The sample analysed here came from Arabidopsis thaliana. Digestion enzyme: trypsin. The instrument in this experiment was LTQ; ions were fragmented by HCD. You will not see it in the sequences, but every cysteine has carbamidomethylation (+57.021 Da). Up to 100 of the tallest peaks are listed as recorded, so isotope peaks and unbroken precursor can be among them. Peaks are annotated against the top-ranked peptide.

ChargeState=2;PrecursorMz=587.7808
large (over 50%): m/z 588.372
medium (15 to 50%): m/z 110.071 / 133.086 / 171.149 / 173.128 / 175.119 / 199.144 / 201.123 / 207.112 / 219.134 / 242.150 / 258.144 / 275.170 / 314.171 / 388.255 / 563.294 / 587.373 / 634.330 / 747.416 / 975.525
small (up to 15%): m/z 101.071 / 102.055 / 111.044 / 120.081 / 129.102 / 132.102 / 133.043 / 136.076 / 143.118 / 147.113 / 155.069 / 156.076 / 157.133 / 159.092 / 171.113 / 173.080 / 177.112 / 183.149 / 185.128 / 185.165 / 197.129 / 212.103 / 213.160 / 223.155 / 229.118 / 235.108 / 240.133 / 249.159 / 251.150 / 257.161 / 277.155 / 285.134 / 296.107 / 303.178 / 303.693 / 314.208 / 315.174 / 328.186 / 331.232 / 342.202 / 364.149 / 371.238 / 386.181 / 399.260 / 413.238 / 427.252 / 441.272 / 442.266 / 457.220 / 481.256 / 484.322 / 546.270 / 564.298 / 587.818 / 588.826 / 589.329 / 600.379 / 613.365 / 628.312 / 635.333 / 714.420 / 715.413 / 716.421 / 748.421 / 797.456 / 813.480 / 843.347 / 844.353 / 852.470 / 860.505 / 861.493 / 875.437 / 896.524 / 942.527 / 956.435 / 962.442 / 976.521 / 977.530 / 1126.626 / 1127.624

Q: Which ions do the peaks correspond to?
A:
132.102: y1
219.134: y2
386.181: b3
457.220: b4
843.347: b7
956.435: b8
201.123: y2-H2O
314.208: y3-H2O
102.055: immonium E
110.071: immonium H
120.081: immonium F
133.043: immonium C(cam)
844.353: b7 M+1

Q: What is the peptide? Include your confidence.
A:
- TFHAPCEISL (confidence 0.98)
Probably co-isolated: VVDLLAPYQR, charge 2, m/z 587.34; its peaks: y1 175.119, b2 199.144, y2 303.178, b3 314.171, b4 427.252, y4 563.294, y5 634.330, y6 747.416, y7 860.505, y8 975.525